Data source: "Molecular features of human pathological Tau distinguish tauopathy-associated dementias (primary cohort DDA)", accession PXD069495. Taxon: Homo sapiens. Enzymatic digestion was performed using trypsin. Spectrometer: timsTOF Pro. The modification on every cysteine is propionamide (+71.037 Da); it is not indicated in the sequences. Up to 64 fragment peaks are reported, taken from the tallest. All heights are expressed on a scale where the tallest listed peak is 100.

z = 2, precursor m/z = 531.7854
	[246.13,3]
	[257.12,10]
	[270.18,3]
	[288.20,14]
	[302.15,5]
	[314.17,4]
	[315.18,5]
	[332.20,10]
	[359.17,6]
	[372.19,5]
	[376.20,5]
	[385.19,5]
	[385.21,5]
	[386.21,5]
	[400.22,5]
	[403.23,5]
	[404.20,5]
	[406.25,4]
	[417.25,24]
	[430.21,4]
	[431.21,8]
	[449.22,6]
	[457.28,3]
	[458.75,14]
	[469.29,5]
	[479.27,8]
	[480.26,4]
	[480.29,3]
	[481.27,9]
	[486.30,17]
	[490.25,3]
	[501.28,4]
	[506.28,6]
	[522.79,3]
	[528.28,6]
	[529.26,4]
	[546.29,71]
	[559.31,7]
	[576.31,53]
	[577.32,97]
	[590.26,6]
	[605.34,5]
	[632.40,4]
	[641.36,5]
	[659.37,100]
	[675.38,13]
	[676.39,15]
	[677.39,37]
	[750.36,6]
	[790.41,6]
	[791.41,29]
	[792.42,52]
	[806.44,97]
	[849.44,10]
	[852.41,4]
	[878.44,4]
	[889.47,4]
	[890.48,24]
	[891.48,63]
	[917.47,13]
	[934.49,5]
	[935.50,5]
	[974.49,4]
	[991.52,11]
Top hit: AGQFLEELR
Confidence in the match: 99%
Next best: none
Mods: none | Theoretical neutral mass: 1061.5506 Da | Mass error: +5.3 ppm | Matched intensity: 40% | Bond coverage: 7 of 8 | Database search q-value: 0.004 | Protein: Myelin-oligodendrocyte glycoprotein (MOG, Q16653) | Location: 236-244 | Specificity: one end was not made by the enzyme | Order not shown by the fragments: L8-R9
Peak labels:
| m/z | ion |
|---|---|
| 288.20 | y2 +LR |
| 417.25 | y3 +E |
| 546.29 | y4 +E |
| 659.37 | y5 +L |
| 806.44 | y6 +F |
| 934.49 | y7 +Q |
| 991.52 | y8 +G |
| 257.12 | b3 +AGQ |
| 404.20 | b4 +F |
| 400.22 | y3-NH3 |
| 528.28 | y4-H2O |
| 529.26 | y4-NH3 |
| 641.36 | y5-H2O |
| 917.47 | y7-NH3 |
| 458.75 | y7-H2O 2+ |
| 974.49 | y8-NH3 |
| 376.20 | a4 |
| 935.50 | y7 M+1 |